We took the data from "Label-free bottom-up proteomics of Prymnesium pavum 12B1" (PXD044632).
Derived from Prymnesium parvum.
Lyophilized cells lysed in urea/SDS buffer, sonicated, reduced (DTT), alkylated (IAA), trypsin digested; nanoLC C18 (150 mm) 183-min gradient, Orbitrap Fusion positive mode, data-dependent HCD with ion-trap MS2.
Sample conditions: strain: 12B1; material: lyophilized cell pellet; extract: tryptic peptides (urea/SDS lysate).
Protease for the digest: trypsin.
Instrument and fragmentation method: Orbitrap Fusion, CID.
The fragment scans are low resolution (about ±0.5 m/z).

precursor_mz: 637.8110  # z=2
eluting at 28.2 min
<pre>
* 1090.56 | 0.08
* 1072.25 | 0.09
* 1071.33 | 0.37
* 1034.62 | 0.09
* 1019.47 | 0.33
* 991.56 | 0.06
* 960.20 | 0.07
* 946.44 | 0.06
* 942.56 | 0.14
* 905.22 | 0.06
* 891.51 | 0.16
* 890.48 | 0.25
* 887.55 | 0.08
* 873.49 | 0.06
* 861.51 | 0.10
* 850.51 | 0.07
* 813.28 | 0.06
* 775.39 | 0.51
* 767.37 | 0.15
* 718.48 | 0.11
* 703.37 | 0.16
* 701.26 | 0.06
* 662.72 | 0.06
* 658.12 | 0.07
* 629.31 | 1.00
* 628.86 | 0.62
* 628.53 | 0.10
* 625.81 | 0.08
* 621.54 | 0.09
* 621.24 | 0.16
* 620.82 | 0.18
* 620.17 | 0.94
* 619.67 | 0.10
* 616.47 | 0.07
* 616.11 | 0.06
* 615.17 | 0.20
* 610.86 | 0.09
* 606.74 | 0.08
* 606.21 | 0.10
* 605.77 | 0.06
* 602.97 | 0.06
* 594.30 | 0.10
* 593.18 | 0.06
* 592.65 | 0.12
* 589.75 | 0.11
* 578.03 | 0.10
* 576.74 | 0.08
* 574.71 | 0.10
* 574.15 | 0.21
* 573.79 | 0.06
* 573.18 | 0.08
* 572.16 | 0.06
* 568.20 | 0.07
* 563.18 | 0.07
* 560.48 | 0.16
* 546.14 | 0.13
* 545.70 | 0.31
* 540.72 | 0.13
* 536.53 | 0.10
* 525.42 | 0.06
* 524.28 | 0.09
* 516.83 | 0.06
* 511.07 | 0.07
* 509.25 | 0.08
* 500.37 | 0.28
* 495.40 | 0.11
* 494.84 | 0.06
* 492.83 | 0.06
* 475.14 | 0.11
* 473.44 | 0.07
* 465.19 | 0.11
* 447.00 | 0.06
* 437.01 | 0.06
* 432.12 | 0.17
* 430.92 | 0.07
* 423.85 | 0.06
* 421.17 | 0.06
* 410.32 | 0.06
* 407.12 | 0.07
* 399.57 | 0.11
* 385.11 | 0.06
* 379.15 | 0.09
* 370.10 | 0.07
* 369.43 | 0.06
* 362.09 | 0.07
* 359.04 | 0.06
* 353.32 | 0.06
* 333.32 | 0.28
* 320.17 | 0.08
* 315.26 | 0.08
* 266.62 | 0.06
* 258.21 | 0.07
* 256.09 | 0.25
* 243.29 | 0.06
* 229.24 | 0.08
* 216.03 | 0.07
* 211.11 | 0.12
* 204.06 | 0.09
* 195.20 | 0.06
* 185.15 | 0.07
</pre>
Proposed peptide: ALAEDGGTQVEGK
P(correct): 99%
Modifications: none
Elemental formula: C52H87N15O22
Theoretical neutral mass: 1273.6150 Da
Precursor error: -5.9 ppm
Explained intensity: 37%
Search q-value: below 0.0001
Observed mass: 1273.607 Da
Residues the ladder does not order: A1-L2, G7-T8, G12-K13
Peak assignments: b2+ = 185.15, y2+ = 204.06, b3+ = 256.09, y3-H2O+ = 315.26, y3+ = 333.32, b4+ = 385.11, y4+ = 432.12, b5+ = 500.37, y11++ = 545.70, y5+ = 560.48, parent-H2O++ = 629.31, y7+ = 718.48, y8+ = 775.39, y9-NH3+ = 873.49, y9+ = 890.48, y9+ 13C = 891.51, b10+ = 942.56, y10+ = 1019.47, b11+ = 1071.33, b11+ 13C = 1072.25, y11+ = 1090.56